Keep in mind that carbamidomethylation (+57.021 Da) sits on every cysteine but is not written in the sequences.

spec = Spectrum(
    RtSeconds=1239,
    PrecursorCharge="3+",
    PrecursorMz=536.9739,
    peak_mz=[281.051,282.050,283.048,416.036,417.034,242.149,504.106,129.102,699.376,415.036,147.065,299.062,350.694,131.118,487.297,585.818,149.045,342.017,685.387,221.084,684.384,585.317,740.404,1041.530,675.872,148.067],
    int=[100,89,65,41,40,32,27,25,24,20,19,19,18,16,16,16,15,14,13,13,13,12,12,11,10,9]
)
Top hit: LQVVKVENPDLQAR
P(correct): 90%
Modifications: none
Chemical formula: C70H121N21O22
Monoisotopic mass: 1607.8995 Da
Share of listed intensity explained: 19%
Bonds covered: 5 of 13
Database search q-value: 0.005
Peak assignments:
242.149	b2
487.297	y4
585.317	y10(2+)
585.818	y10(2+) isotope
675.872	y12-17(2+)
684.384	y12(2+)
699.376	y6
1041.530	y9

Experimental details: Metaproteomic analysis of biological traces recovered from historical garments to identify proteins from humans, microbes and other organisms. Thirteen textile samples were analysed. Experimental condition: material: biological traces on historical clothing; extract: SDS-PAGE single band, trypsin digest. Enzyme used for proteolysis: trypsin. Mass spectrometer used: Orbitrap Astral.